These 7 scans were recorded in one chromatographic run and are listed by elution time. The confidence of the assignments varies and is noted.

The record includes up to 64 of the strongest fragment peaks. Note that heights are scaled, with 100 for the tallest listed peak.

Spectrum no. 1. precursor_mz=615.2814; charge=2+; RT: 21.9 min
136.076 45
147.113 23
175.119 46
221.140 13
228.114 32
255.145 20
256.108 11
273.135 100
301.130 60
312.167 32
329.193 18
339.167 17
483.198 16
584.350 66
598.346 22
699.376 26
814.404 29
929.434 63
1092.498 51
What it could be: {"HYDDDAAIGPR": "likely"}
Identified fragments:
immonium Y 136.076
y1 175.119
y2-NH3 255.145
a2 273.135
b2 301.130
y3-NH3 312.167
y3 329.193
y6 584.350
y7 699.376
y8 814.404
y9 929.434
y10 1092.498

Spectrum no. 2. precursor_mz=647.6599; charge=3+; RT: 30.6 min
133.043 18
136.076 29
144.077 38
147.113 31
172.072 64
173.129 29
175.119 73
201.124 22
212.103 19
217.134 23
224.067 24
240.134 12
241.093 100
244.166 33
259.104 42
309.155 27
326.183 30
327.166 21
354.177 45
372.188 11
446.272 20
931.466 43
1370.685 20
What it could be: {"(cam)-GGSLAQPADRPQMEALSR": "possible"}
Identified fragments:
a2 144.077
b2 172.072
internal SL-CO 173.129
y1 175.119
internal SL 201.124
b3-H2O 241.093
b3 259.104
b4-H2O 354.177
b4 372.188
y4 446.272
y8 931.466
y12 1370.685

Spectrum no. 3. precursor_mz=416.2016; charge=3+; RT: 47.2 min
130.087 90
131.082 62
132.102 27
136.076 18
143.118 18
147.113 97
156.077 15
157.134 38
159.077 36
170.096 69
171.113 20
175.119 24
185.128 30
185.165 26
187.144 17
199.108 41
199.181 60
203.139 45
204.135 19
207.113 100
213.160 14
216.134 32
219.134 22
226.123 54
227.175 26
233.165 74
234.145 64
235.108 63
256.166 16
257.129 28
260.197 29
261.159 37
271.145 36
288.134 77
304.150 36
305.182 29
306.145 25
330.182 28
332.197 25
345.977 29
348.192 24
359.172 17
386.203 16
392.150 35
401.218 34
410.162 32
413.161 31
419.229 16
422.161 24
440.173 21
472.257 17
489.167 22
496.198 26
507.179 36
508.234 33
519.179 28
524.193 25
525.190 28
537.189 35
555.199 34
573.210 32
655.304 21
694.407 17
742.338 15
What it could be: {"ASFLAAIDEASK with an aluminium ion in place of three protons (+23.958 Da); the site is not settled": "probable"}
Identified fragments:
y1-NH3 130.087
a2 131.082
y1 147.113
b2 159.077
y2-H2O 216.134
y2 234.145
internal LAA 256.166
b3-H2O 288.134
y3 305.182
b3 306.145
internal SFL-H2O 330.182
internal FLA 332.197
internal SFL 348.192
b4-H2O 401.218
b4 419.229
b5-H2O 472.257
y5-H2O 555.199
y5 573.210

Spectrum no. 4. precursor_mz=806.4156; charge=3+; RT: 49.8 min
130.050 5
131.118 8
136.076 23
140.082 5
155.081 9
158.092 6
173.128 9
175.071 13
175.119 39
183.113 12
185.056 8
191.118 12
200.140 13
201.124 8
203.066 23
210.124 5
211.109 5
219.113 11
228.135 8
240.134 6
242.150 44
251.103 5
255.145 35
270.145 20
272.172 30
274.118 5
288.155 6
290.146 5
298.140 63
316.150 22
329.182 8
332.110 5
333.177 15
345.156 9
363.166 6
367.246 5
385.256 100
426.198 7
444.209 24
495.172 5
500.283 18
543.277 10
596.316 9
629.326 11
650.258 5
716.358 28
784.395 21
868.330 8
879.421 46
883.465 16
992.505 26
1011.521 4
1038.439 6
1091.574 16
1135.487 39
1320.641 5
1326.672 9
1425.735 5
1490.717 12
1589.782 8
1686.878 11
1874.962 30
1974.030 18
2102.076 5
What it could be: {"DSLQVSTPLRNN(deam)VIYSEDLPR": "possible", "DSLQVSTPLRN(deam)NVIYSEDLPR": "possible"}
Too few site-determining ions to place the modification firmly.
Identified fragments under the best match:
immonium Y 136.076
y1-NH3 158.092
internal SL-CO 173.128
a2 175.071
y1 175.119
internal SL-H2O 183.113
b2-H2O 185.056
internal QV-CO 200.140
internal SL 201.124
b2 203.066
internal QV 228.135
internal LQ 242.150
internal YS 251.103
y2-NH3 255.145
y2 272.172
a3 288.155
b3-H2O 298.140
b3 316.150
internal SLQ 329.182
internal SED 332.110
y3-H2O 367.246
y3 385.256
b4-H2O 426.198
b4 444.209
internal YSED 495.172
y4 500.283
b5 543.277
internal PLRNN(deam) 596.316
y5 629.326
y6 716.358
y7 879.421
y8 992.505
y9 1091.574
y11 1320.641
b12 1326.672
b13 1425.735
y14 1686.878
y16 1874.962
y17 1974.030
y18 2102.076

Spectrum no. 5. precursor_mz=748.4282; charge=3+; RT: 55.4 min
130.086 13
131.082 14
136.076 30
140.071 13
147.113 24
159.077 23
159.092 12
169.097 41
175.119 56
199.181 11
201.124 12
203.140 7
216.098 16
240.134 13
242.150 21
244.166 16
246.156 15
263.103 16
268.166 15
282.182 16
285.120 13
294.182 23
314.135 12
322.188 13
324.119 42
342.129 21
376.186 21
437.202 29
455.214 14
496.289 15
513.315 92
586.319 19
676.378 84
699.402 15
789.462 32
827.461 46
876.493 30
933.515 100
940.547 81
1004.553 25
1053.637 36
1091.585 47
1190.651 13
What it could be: {"KTVQELQLLVSAGSLYPAVAR": "likely"}
Identified fragments:
internal SA-CO 131.082
immonium Y 136.076
internal SA 159.077
internal PA 169.097
y1 175.119
internal TV 201.124
internal SAG 216.098
internal LQ 242.150
y2 246.156
internal PAV 268.166
y5-NH3 496.289
y5 513.315
b5 586.319
y6 676.378
b6 699.402
y7 789.462
b7 827.461
y8 876.493
y9 933.515
b8 940.547
y10 1004.553
b9 1053.637
y11 1091.585
y12 1190.651

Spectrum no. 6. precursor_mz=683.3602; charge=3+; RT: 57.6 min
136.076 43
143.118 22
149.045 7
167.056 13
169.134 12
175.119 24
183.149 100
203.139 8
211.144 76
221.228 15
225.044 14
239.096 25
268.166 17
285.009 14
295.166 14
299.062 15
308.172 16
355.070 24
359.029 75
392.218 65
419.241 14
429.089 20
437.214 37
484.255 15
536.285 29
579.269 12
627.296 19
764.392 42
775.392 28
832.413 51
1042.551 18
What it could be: {"(cam)-IHEVLDLEPLGPVC(cam)PFR": "likely", "IH(cam)EVLDLEPLGPVC(cam)PFR": "unlikely"}
Too few site-determining ions to place the modification firmly.
Identified fragments under the best match:
a1 143.118
y1 175.119
internal PLG 268.166
b2 308.172
y3 419.241
b3 437.214
b4 536.285
y4 579.269
b6 764.392
y6 775.392
y7 832.413
y9 1042.551

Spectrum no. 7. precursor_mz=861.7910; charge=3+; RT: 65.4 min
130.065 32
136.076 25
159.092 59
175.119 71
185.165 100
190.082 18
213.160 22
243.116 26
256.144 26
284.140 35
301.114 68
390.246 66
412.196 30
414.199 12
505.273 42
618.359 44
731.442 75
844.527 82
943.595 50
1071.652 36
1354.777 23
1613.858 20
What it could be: {"LVN(deam)GQLTGWGDSPWQVILLDSKR": "probable"}
Error: +0.7 ppm
Intensity explained: 89%
Identified fragments:
immonium W 159.092
y1 175.119
a2 185.165
b2 213.160
internal PW-CO 256.144
internal PW 284.140
internal N(deam)GQ 301.114
y3 390.246
internal PWQ 412.196
internal N(deam)GQL 414.199
y4 505.273
y5 618.359
y6 731.442
y7 844.527
y8 943.595
y9 1071.652
y11 1354.777
y14 1613.858

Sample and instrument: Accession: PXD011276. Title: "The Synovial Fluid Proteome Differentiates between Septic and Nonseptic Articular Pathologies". This one is from Equus caballus. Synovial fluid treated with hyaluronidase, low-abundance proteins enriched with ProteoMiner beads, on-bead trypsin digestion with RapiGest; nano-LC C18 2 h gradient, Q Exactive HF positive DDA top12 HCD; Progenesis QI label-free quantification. Conditions of this sample: material: synovial fluid; health: osteochondrosis; extract: ProteoMiner low-abundance protein enrichment, on-bead tryptic digest. The sample was digested using trypsin.